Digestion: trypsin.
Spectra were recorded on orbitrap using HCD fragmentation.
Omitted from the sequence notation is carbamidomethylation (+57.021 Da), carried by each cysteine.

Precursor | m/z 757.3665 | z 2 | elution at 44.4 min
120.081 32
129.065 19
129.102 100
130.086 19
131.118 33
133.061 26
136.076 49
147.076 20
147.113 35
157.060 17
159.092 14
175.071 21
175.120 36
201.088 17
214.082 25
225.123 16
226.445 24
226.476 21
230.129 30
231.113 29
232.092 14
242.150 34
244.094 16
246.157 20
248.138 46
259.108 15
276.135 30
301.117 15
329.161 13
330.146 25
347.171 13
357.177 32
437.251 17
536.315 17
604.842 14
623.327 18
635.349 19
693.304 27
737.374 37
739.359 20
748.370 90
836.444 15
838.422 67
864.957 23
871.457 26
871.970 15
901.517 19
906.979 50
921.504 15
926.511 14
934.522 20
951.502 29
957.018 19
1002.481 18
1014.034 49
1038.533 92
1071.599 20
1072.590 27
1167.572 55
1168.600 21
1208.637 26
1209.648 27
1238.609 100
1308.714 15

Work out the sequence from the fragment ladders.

Precursor neutral mass is 1512.718 Da (m/z 757.3665, charge state 2+).

In the y series, reading runs from the C-terminus and begins at water plus a proton (19.018):
y1 175.120: +156.102 = R
y3 437.251: +262.131 = a gap that may be V + Y (this step gives no order)
y4 623.327: +186.076 = W
y5 737.374: +114.047 = N
y6 838.422: +101.048 = T
y7 951.502: +113.080 = L/I
y8 1038.533: +87.031 = S
y9 1167.572: +129.039 = E
y10 1238.609: +71.037 = A
Remainder from the last y ion to MH+: 275.12 = a gap that may be F + Q, or K + M(+15.99) (this step gives no order)

b series, read from the N-terminus, starting from a proton (1.007):
b2 276.135: +275.128 = a gap that may be F + Q, or K + M(+15.99) (this step gives no order)
b3 347.171: +71.036 = A

Reading, N- to C-terminus: {275.128}AESLTNW{262.131}R (unresolved stretches are given as masses). L stands for leucine or isoleucine, which have the same mass.

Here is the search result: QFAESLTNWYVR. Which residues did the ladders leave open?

QF weighs 275.127, for the gap of 275.128.
YV weighs 262.132, for the gap of 262.131.
Total: 1512.736 Da calculated, 1512.718 Da from the precursor.

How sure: high
Matched peaks:
120.081 → F immonium
136.076 → Y immonium
159.092 → W immonium
175.120 → y1
201.088 → int(AE)
248.138 → a2
259.108 → b2-NH3
276.135 → b2
329.161 → b3-H2O
330.146 → b3-NH3
347.171 → b3
437.251 → y3
623.327 → y4
737.374 → y5
748.370 → precursor-H2O^2
838.422 → y6
951.502 → y7
1038.533 → y8
1167.572 → y9
1238.609 → y10